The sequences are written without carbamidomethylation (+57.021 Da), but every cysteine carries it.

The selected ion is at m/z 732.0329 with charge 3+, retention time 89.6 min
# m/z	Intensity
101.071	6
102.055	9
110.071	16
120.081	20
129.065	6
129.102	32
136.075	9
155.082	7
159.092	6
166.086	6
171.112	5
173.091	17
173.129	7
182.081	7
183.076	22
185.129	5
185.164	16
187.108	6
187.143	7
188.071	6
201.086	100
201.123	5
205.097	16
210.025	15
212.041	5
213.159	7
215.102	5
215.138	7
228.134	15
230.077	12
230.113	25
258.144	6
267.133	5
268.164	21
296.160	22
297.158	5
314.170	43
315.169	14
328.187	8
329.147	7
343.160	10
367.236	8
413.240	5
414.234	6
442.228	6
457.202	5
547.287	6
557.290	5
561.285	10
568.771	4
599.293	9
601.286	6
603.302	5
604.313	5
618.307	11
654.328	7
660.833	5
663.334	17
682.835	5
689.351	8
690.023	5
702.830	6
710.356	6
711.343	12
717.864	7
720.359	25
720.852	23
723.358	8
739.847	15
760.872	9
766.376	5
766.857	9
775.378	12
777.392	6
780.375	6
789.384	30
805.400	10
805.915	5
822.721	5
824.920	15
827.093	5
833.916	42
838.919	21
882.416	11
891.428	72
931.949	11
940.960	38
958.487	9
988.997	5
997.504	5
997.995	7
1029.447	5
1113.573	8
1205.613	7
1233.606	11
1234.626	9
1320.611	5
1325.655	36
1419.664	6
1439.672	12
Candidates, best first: {"EAIVDGGINPDSLRGTHTGVW": "99%"}
PTMs: none
Monoisotopic mass: 2193.0814 Da
Error: -2.1 ppm
Intensity explained: 56%
Cleavages seen: 10 of 20
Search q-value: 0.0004
Organism: Homo sapiens
Fragment ions:
- b(2), 201.086
- y(17)++, 891.428
- b(3), 314.170
- y(16)++, 833.916
- y(18)++, 940.960
- y(12), 1325.655
- y(13)++, 720.359
- b(3)-H2O, 296.160
- b(2)-H2O, 183.076
- a(2), 173.091
- y(12)++, 663.334
- IV-CO internal, 185.164
- y(1), 205.097
- H immonium, 110.071
- y(16)-H2O++, 824.920
- IN internal, 228.134
- DGG internal, 230.077
- y(13)-H2O++, 711.343
- y(17)-H2O++, 882.416
- y(18)-H2O++, 931.949
- y(15)++, 805.400
- DGGI internal, 343.160
- y(5), 599.293
- a(1), 102.055
- IVD internal, 328.187
- y(10), 1113.573
- y(12)-H2O++, 654.328
- IV internal, 213.159
- SL-CO internal, 173.129
- W immonium, 159.092
- VD-CO internal, 187.108
- TGV internal, 258.144
- b(14)-H2O++, 710.356
- VD internal, 215.102
- SL internal, 201.123
- y(19)-NH3++, 988.997
- AI internal, 185.129
- y(19)++, 997.504
- GI internal, 171.112
- y(10)++, 557.290
- b(4), 413.240

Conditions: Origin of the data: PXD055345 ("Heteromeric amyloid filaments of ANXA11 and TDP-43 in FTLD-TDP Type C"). This sample is of Homo sapiens origin. The sample: material: prefrontal cortex, sarkosyl-insoluble filament extract; clinical group: FTLD-TDP type C; extract: sarkosyl-insoluble, chymotrypsin digest; fraction: 5. Cleaved with chymotrypsin. Acquisition details: instrument Q Exactive Plus, fragmentation HCD.